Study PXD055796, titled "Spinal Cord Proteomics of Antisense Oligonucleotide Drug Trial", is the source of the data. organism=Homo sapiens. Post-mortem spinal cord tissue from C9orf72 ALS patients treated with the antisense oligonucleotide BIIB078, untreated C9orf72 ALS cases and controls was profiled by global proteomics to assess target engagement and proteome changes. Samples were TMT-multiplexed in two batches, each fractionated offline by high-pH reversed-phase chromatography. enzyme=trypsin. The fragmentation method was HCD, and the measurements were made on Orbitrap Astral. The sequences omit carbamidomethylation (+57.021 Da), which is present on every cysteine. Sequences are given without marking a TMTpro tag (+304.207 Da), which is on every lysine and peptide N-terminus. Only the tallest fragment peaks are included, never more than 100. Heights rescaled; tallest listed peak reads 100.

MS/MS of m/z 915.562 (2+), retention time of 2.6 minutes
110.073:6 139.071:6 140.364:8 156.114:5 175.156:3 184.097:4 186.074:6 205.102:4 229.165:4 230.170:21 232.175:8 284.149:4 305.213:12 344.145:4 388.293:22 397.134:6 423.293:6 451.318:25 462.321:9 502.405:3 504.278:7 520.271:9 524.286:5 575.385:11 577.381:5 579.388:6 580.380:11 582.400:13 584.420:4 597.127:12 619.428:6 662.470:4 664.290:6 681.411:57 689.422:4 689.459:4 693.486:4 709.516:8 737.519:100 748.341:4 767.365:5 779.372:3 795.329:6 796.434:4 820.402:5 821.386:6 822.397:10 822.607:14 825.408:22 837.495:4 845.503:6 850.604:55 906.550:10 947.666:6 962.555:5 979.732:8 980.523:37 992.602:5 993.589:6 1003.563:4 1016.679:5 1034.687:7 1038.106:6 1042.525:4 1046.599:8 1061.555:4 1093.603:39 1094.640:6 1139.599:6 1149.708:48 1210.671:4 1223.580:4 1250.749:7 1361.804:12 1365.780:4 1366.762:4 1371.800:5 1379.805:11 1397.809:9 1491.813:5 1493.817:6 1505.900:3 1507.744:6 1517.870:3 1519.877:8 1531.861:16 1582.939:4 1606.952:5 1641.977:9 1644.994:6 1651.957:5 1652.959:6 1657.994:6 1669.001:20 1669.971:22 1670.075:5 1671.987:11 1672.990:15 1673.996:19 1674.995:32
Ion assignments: b1 = 737.52, y3 = 681.41, b2 = 850.60, b5 = 1149.71, y7 = 1093.60, y6 = 980.52, y1 = 451.32, a2 = 822.61, b7-H2O = 1361.80, whole tag = 305.21, b7 = 1379.81, precursor-H2O++ = 906.55, a1 = 709.52, b4 = 1034.69, b6 = 1250.75, b3 = 947.67, b4-H2O = 1016.68, y4 = 796.43
Match: KLPSDTEK
Match confidence: almost certain, 99%
Calculated mass: 1829.1080 Da
Intensity explained: 43%
Backbone bonds with an ion: 7 of 7
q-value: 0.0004
Protein match: Reticulon-4 (RTN4, Q9NQC3)
Protein positions: 980-987
Organism: Homo sapiens
Order taken from the database: none